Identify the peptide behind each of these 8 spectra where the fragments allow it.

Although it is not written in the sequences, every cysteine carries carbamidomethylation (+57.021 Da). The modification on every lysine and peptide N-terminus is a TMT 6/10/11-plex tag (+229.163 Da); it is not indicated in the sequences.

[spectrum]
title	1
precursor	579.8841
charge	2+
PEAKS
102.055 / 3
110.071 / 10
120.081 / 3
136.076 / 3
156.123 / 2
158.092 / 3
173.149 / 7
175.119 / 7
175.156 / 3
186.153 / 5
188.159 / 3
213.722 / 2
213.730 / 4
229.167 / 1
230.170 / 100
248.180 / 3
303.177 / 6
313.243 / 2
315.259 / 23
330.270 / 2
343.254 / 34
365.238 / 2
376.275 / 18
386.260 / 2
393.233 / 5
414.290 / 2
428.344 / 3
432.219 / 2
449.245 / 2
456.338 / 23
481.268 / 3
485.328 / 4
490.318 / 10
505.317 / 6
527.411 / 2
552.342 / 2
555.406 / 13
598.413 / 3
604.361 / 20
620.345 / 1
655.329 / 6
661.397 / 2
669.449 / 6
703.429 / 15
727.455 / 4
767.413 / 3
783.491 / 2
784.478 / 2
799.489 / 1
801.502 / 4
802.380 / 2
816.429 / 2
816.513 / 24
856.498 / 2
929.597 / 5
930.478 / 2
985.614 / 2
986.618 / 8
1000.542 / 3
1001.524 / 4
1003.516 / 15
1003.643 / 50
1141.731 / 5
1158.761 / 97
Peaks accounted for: -
Best candidate: no reliable match
Measured neutral mass: 1157.754 Da

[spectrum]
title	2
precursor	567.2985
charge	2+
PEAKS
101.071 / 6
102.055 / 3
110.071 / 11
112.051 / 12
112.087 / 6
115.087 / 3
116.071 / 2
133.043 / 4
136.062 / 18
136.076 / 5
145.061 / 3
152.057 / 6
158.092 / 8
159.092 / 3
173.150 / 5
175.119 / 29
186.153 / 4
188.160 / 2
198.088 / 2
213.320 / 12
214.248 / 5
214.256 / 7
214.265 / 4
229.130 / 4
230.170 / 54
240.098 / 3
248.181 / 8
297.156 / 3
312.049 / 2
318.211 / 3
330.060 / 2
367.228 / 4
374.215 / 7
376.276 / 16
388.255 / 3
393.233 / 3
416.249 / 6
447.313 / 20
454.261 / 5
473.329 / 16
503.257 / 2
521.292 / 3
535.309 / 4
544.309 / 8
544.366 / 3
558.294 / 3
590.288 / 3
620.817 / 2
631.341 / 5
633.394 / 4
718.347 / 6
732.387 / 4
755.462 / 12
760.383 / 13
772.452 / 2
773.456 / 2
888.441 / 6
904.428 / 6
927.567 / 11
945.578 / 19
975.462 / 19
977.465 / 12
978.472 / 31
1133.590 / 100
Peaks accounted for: 175.119 (y1 +R), 374.215 (y3 +QA), 503.257 (y4 +E), 590.288 (y5 +S), 718.347 (y6 +Q), 416.249 (b1 +W), 544.309 (b2 +Q), 631.341 (b3 +S), 760.383 (b4 +E), 888.441 (b5 +Q), 158.092 (y1-17), 229.130 (y2-17), 388.255 (a1), 732.387 (a4), 558.294 (p-18(2+)), 1133.590 (p), 101.071 (immonium Q), 102.055 (immonium E), 112.087 (immonium R-17), 159.092 (immonium W), 230.170 (whole tag)
Best candidate: WQSEQAR
ID confidence: fairly high
Next best: none in contention
Elemental formula: C46[13C]4H77N14[15N]O15 | Bonds covered: 6 of 6 | Measured neutral mass: 1132.582 Da | Residues whose order the peaks leave open: none

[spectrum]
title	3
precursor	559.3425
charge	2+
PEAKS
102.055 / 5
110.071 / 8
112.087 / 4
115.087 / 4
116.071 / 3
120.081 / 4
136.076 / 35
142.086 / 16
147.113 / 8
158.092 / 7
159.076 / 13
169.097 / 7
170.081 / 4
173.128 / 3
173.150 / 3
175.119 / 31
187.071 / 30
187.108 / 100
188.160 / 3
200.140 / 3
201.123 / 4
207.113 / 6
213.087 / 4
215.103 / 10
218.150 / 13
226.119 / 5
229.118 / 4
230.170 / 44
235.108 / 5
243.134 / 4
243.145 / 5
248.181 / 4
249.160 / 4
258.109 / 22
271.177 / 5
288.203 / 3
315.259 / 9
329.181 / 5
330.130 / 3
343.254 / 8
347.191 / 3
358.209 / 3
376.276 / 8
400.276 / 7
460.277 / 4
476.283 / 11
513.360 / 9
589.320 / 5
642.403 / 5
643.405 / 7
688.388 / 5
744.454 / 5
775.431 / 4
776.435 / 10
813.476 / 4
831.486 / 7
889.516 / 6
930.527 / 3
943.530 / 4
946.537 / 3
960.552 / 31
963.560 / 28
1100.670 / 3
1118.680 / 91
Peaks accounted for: 175.119 (y1 +R), 288.203 (y2 +L), 476.283 (y4 +TS), 775.431 (y7 +GLE), 343.254 (b1 +I), 400.276 (b2 +G), 513.360 (b3 +L), 642.403 (b4 +E), 158.092 (y1-17), 271.177 (y2-17), 358.209 (y3-17), 315.259 (a1), 102.055 (immonium E), 112.087 (immonium R-17), 230.170 (whole tag)
Best candidate: IGLETSLR
ID confidence: medium
Next best: none in contention
Measured neutral mass: 1116.670 Da

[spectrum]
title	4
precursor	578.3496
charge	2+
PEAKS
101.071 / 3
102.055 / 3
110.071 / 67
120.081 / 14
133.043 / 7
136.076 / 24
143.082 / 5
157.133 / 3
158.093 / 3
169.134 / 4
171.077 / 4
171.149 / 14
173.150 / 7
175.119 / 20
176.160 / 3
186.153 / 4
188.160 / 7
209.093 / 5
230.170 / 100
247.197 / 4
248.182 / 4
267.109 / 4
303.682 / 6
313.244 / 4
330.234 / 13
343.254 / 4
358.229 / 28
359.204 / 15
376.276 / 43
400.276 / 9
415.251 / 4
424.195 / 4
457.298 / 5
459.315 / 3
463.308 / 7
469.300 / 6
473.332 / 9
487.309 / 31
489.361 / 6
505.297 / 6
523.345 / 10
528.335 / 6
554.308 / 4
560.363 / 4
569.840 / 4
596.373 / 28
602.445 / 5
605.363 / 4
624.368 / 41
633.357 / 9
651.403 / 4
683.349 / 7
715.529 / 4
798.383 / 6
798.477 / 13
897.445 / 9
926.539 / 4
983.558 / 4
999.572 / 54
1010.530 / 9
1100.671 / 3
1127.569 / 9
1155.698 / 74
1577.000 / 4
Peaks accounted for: -
Best candidate: unidentified
Measured neutral mass: 1154.685 Da

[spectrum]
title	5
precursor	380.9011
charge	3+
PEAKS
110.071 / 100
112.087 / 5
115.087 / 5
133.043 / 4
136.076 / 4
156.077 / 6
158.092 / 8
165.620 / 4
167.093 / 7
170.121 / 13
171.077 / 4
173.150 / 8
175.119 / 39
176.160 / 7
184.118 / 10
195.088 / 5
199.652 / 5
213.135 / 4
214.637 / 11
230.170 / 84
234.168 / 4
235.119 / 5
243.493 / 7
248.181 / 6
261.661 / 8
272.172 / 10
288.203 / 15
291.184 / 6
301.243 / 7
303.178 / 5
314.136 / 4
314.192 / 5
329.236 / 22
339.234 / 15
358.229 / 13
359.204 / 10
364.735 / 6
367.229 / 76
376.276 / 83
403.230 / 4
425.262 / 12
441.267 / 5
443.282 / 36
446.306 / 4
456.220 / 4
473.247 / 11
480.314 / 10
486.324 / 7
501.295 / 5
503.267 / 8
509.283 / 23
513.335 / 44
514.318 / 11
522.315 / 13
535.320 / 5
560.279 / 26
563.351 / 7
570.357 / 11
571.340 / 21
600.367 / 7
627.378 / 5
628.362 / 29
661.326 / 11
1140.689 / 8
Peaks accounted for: 376.276 (y1 +K), 513.335 (y2 +H), 570.357 (y3 +G), 329.236 (b1 +V), 443.282 (b2 +N), 571.340 (b4 +GA), 628.362 (b5 +G), 301.243 (a1), 600.367 (a5), 1140.689 (p), 110.071 (immonium H), 230.170 (whole tag)
Best candidate: VNGAGHK
ID confidence: low
Next best: VNAGGHK - very low
The peaks leave doubt about the order of one residue pair.
Measured neutral mass: 1139.681 Da

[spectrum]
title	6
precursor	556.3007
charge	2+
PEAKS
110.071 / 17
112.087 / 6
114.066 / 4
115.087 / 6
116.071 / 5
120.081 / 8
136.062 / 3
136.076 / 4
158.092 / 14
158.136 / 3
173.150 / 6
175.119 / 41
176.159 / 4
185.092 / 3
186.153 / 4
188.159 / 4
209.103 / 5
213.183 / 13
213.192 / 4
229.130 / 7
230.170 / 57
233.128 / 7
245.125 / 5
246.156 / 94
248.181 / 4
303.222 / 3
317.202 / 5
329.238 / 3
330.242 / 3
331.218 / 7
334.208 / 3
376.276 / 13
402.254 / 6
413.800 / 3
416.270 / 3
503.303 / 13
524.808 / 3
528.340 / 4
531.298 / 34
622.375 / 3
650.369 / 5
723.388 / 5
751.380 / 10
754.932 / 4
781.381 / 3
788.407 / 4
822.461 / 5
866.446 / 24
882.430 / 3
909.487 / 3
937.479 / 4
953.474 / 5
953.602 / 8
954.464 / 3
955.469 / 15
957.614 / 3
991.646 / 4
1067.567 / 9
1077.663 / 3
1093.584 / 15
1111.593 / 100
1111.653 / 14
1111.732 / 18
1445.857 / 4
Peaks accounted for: 175.119 (y1 +R), 246.156 (y2 +A), 781.381 (y7), 331.218 (b1 +T), 402.254 (b2 +A), 503.303 (b3 +T), 650.369 (b4 +F), 866.446 (b6 +TD), 937.479 (b7 +A), 158.092 (y1-17), 229.130 (y2-17), 303.222 (a1), 622.375 (a4), 909.487 (a7), 1111.593 (p), 112.087 (immonium R-17), 120.081 (immonium F), 230.170 (whole tag)
Best candidate: TATFTDAR
ID confidence: medium
Next best: none in contention
Measured neutral mass: 1110.587 Da

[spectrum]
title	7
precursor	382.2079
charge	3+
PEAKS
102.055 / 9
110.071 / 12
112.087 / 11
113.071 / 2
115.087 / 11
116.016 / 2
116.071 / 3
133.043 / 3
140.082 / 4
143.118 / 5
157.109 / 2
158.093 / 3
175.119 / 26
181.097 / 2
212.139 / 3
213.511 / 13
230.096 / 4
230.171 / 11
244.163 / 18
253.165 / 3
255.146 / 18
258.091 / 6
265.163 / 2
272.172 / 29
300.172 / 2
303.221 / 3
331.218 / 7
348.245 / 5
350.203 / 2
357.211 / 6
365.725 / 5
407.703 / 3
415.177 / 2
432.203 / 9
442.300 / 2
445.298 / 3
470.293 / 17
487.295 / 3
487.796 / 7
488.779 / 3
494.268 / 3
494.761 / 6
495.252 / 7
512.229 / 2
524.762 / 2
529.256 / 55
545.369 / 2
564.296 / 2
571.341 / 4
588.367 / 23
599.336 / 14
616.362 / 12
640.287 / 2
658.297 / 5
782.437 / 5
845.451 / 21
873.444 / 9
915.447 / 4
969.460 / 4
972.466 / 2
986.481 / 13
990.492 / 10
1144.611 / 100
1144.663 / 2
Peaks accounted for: 175.119 (y1 +R), 272.172 (y2 +P), 432.203 (y3 +C), 529.256 (y4 +P), 658.297 (y5 +E), 407.703 (y6(2+) +R), 331.218 (b1 +T), 244.163 (b2(2+) +R), 616.362 (b3 +E), 357.211 (b4(2+) +P), 873.444 (b5 +C), 157.109 (y1-18), 158.093 (y1-17), 255.146 (y2-17), 415.177 (y3-17), 512.229 (y4-17), 640.287 (y5-18), 470.293 (b2-17), 599.336 (b3-17), 300.172 (b3-17(2+)), 303.221 (a1), 588.367 (a3), 845.451 (a5), 1144.611 (p), 230.096 (int PC-28), 258.091 (int PC), 102.055 (immonium E), 112.087 (immonium R-17), 133.043 (immonium C(cam)), 230.171 (whole tag)
Best candidate: TREPCPR
ID confidence: high
Next best: none in contention
Elemental formula: C44[13C]4H82N15[15N]O14S | Bonds covered: 6 of 6 | Measured neutral mass: 1143.602 Da | Residues whose order the peaks leave open: none

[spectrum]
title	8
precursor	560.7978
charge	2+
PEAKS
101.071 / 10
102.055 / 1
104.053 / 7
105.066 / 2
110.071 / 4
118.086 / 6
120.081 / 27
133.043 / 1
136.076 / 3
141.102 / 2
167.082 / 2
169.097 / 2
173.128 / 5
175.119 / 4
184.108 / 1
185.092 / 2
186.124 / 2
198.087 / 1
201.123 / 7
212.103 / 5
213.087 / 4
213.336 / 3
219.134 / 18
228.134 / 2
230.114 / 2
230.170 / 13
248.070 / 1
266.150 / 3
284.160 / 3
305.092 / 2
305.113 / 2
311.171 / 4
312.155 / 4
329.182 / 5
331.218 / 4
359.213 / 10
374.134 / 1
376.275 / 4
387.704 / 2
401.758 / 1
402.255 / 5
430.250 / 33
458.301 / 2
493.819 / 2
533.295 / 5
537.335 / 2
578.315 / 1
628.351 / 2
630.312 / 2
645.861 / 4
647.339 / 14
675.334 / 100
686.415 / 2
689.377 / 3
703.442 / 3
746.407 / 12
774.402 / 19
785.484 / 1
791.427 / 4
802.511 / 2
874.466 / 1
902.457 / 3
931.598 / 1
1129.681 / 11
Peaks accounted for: 118.086 (y1 +V), 219.134 (y2 +T), 359.213 (b1 +E), 430.250 (b2 +A), 675.334 (b4 +MN), 774.402 (b5 +V), 902.457 (b6 +Q), 201.123 (y2-18), 329.182 (y3-18), 331.218 (a1), 402.255 (a2), 533.295 (a3), 647.339 (a4), 746.407 (a5), 874.466 (a6), 212.103 (int QT-18), 228.134 (int VQ), 230.114 (int QT), 101.071 (immonium Q), 102.055 (immonium E), 104.053 (immonium M), 230.170 (whole tag)
Best candidate: EAMNVQTV
ID confidence: fairly high
Next best: none in contention
Elemental formula: C44[13C]4H82N11[15N]O16S | Bonds covered: 6 of 7 | Measured neutral mass: 1119.581 Da | Residues whose order the peaks leave open: M3-N4

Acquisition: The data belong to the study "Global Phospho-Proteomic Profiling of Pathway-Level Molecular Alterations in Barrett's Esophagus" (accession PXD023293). In terms of species, the sample is from Homo sapiens. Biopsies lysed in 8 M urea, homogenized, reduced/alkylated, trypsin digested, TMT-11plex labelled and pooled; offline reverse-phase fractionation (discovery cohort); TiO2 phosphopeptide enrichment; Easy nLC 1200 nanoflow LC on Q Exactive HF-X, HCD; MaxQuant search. Digestion enzyme: trypsin. Which instrument? Q Exactive HF-X. Processing: isotope clusters collapsed and converted to charge 1; other peaks left as measured.